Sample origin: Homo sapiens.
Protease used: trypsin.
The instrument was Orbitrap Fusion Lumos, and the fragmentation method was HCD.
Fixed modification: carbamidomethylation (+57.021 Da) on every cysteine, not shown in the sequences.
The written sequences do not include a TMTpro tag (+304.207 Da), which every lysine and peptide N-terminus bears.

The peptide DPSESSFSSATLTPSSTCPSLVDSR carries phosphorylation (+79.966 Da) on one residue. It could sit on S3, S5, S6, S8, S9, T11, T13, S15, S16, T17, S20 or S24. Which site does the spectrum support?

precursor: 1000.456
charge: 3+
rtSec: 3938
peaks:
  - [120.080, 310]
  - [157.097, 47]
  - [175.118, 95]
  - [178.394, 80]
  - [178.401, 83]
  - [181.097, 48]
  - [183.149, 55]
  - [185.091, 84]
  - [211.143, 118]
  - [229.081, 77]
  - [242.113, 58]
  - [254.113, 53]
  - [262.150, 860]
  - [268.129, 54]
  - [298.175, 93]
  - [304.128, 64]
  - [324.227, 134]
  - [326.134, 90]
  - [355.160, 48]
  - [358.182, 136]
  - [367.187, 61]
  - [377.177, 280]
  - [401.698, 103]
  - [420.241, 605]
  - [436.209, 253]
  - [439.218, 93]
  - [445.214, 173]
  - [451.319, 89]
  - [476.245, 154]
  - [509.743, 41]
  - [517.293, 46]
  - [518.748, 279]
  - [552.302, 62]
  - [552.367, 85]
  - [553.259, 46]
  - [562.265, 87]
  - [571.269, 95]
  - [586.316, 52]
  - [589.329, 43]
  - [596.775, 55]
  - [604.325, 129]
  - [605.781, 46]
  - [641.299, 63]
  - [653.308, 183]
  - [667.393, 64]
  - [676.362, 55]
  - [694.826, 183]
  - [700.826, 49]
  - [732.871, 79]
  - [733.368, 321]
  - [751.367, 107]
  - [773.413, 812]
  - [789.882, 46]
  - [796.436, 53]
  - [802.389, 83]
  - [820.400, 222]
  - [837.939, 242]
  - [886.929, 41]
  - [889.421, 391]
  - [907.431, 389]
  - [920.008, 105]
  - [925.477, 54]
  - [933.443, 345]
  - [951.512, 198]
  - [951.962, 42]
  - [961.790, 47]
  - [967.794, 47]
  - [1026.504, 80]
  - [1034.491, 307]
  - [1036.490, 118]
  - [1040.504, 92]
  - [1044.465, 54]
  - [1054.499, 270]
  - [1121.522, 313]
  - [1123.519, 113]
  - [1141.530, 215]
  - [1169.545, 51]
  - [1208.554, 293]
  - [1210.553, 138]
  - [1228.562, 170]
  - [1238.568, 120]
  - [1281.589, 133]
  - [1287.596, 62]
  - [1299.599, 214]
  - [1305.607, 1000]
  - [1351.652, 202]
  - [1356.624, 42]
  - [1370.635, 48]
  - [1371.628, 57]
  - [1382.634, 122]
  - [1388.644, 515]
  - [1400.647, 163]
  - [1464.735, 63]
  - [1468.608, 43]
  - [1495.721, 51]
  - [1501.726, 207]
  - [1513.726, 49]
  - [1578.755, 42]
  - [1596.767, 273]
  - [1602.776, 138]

The fragment evidence, b11 at 1400.647 and b12 at 1513.726, agrees with T13 but not with T11. y12^2 at 653.308, y11 at 1208.554 and y12 at 1305.607 can be explained by T13 but not by S15. Fits T13, not S16: y10 at 1121.522, y11 at 1208.554 and y12 at 1305.607. Site assignment: T13 (DPSESSFSSATLT[Phospho]PSSTCPSLVDSR).

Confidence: 99%
Interpreted peaks: {"175.118": "y1", "262.150": "y2", "377.177": "y3", "476.245": "y4", "589.329": "y5", "676.362": "y6", "773.413": "y7", "933.443": "y8", "1034.491": "y9", "1121.522": "y10", "1208.554": "y11", "1305.607": "y12", "653.308": "y12^2", "420.241": "b1", "517.293": "b2", "604.325": "b3", "733.368": "b4", "820.400": "b5", "907.431": "b6", "1054.499": "b7", "1141.530": "b8", "1228.562": "b9", "1299.599": "b10", "1400.647": "b11", "1513.726": "b12", "1287.596": "y12-18", "1388.644": "y13-98", "1468.608": "y13-18", "694.826": "y13-98^2", "1501.726": "y14-98", "751.367": "y14-98^2", "1602.776": "y15-98", "586.316": "b3-18", "802.389": "b5-18", "889.421": "b6-18", "1036.490": "b7-18", "1123.519": "b8-18", "1210.553": "b9-18", "1281.589": "b10-18", "1382.634": "b11-18", "1495.721": "b12-18", "1596.767": "b13-98", "1026.504": "a7", "967.794": "parent-98^3", "157.097": "PS-28 internal", "185.091": "PS internal", "298.175": "PSL internal", "120.080": "immonium F"}